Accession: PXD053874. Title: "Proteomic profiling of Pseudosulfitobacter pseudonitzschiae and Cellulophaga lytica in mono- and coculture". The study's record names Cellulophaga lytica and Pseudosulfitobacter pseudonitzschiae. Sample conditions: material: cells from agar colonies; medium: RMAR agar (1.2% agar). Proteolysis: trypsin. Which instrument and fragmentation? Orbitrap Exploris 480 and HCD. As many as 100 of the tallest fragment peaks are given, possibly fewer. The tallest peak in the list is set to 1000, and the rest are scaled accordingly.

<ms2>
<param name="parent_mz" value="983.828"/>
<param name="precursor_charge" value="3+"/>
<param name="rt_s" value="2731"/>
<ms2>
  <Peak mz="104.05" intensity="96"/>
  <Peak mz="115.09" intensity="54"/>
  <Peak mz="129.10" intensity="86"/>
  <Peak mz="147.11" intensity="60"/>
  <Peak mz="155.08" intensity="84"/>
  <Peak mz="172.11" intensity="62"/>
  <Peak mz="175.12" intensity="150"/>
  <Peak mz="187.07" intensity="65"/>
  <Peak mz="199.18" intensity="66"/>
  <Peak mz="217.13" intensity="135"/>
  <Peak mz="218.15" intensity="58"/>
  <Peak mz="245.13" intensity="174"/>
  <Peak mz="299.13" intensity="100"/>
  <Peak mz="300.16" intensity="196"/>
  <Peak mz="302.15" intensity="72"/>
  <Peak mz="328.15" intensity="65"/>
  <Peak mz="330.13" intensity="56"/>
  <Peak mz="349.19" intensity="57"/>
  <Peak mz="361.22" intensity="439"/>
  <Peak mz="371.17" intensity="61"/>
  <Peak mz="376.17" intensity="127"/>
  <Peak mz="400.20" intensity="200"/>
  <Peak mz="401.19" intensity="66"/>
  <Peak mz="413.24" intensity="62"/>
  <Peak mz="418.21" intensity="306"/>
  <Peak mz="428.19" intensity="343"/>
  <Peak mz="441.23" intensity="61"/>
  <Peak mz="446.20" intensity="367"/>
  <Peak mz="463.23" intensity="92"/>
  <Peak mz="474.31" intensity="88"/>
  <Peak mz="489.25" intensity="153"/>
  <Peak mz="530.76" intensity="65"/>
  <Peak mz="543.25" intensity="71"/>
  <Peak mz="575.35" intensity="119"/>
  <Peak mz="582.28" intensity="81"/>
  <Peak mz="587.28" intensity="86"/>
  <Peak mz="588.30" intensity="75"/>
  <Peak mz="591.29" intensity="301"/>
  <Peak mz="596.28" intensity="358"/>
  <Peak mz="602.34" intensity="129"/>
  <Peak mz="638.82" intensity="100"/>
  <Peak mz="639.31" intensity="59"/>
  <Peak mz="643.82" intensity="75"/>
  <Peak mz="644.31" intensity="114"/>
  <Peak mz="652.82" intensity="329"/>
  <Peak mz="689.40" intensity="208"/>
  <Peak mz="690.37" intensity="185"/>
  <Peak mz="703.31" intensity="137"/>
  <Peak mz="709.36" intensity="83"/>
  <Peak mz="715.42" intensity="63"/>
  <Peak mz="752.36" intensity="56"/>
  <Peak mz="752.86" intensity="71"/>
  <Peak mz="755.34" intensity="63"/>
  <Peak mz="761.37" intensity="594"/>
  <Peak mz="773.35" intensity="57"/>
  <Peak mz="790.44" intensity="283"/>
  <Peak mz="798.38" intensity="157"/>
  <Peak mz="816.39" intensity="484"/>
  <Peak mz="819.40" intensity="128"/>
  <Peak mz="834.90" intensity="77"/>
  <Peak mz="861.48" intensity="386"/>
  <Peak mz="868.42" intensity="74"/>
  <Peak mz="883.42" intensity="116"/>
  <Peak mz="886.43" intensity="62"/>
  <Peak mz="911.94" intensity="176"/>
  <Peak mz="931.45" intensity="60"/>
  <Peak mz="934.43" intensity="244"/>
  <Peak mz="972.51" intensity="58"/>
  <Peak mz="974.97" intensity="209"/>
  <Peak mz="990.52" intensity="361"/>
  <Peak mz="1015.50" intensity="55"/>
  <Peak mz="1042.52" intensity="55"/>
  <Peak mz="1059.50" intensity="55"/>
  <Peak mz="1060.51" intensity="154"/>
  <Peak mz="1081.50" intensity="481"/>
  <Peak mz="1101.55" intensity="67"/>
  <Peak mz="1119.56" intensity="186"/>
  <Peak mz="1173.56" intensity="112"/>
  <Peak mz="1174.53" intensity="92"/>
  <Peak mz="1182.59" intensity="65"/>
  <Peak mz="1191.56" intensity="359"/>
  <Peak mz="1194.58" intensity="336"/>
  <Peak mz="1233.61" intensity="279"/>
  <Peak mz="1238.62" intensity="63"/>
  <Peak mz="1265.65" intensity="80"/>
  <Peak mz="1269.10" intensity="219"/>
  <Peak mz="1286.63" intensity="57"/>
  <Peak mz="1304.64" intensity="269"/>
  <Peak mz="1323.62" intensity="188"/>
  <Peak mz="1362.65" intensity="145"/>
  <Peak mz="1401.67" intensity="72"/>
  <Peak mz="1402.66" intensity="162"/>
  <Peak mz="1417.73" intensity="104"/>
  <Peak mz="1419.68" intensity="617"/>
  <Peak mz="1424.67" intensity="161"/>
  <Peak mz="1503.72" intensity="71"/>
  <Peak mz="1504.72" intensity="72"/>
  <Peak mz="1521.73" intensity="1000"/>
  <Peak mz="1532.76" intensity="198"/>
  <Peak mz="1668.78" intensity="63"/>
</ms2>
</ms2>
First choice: EAEMNKIPFMIIIGENEEATNTISVR [99%]
Modifications: none
Theoretical neutral mass: 2948.4623 Da
Matched intensity: 50%
Bonds covered: 19 of 25
Protein match: Threonine--tRNA ligase (thrS, F0RHF8)
Protein positions: 592-617
Neutral mass: 2948.462 Da
Order taken from the database: E1-E3, M4-K6, P8-F9, S24-V25
Fragment annotation: y13 1419.68; b7 816.39; y3 361.22; y8 861.48; y9 990.52; b10 1191.56; b10^2 596.28; b11^2 652.82; y7 790.44; y11 1233.61; b11 1304.64; y6 689.40; y14 1532.76; int IGE 300.16; y10 1119.56; int PF 245.13; y13-NH3 1402.66; b7-H2O 798.38; b9 1060.51; int IPFM 489.25; y1 175.12; y12 1362.65; b6 703.31; int PF-CO 217.13; int PFMII 602.34; int PFM 376.17; y5 575.35; b11-NH3^2 644.31; b10-H2O 1173.56; b12 1417.73; M immonium 104.05; b10-NH3 1174.53; y4 474.31; b10-H2O^2 587.28; b12^2 709.36; b11-H2O^2 643.82; y13-H2O 1401.67; y10-H2O 1101.55; int GE 187.07; b9^2 530.76; int PFMIII 715.42; y3-H2O^2 172.11; int IIGE 413.24; y9-H2O 972.51; b11-H2O 1286.63; b3 330.13